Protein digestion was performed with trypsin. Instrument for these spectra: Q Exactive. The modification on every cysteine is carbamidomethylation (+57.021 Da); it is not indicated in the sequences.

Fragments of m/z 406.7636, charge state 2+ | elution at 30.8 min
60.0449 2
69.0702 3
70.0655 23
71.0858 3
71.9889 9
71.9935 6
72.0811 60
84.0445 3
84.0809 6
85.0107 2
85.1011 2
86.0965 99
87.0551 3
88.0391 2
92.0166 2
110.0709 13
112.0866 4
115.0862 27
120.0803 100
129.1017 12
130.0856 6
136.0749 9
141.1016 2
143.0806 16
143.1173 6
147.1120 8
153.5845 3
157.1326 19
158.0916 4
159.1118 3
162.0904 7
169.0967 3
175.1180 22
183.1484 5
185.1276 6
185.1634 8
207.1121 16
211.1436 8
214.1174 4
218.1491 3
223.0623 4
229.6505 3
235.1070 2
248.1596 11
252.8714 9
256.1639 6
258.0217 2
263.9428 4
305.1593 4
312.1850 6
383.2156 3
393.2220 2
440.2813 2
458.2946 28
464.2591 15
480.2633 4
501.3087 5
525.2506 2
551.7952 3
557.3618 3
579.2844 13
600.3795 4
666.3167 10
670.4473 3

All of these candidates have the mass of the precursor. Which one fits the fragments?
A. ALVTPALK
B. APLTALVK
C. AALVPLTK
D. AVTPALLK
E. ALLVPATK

Option C, AALVPLTK. b and y ions with a match: 2 for A, 2 for B, 8 for C, 1 for D and 3 for E.

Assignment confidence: very strong, 99%
Fragment ions:
ion	m/z
imm P	70.0655
imm V	72.0811
imm K-17	84.0809
imm L/I	86.0965
a2	115.0862
y1-18	129.1017
y1-17	130.0856
b2	143.0806
y1	147.1120
internal AL-28	157.1326
internal PL-28	183.1484
internal AL	185.1276
internal PL	211.1436
y4^2	229.6505
y2	248.1596
b3	256.1639
y4-18	440.2813
y4	458.2946
y5	557.3618
y6	670.4473
Likely interfering peptide: FSDAAFR/2 at m/z 407.20, with y1 175.1180, b2 235.1070, y3 393.2220, y4 464.2591, y5 579.2844, y6 666.3167